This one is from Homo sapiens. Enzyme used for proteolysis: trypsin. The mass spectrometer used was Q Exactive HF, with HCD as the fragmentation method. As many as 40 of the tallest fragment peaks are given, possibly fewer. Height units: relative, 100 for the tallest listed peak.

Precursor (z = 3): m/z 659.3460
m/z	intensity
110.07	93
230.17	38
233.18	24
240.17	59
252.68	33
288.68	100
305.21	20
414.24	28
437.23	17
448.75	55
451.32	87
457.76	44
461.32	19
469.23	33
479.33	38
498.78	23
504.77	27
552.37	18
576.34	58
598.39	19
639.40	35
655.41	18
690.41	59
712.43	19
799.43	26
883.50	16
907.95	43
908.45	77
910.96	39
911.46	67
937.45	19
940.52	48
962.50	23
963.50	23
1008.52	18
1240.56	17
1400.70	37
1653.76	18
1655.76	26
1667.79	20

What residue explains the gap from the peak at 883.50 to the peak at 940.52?
Gap 57.02: glycine (G), residue mass 57.02.

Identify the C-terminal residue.
Lysine, i.e. K.

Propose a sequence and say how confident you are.
[TMTpro]-RN[Deamidated]SC[Carbamidomethyl]NVGGGGGGFK[TMTpro], probable

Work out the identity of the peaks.
451.32 (y1), 598.39 (y2), 655.41 (y3), 712.43 (y4), 883.50 (y7), 940.52 (y8), 1400.70 (y12), 461.32 (b1), 576.34 (b2), 288.68 (b2^2+), 937.45 (b5), 469.23 (b5^2+), 305.21 (cleaved tag)

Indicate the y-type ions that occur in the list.
y1, y2, y3, y4, y7, y8 and y12.

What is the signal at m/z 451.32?
At m/z 451.32 the ion is y1, which denotes the last residue (K), charge 1+.

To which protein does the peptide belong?
7SK snRNA methylphosphate capping enzyme (MEPCE, Q7L2J0), residues 150 to 163.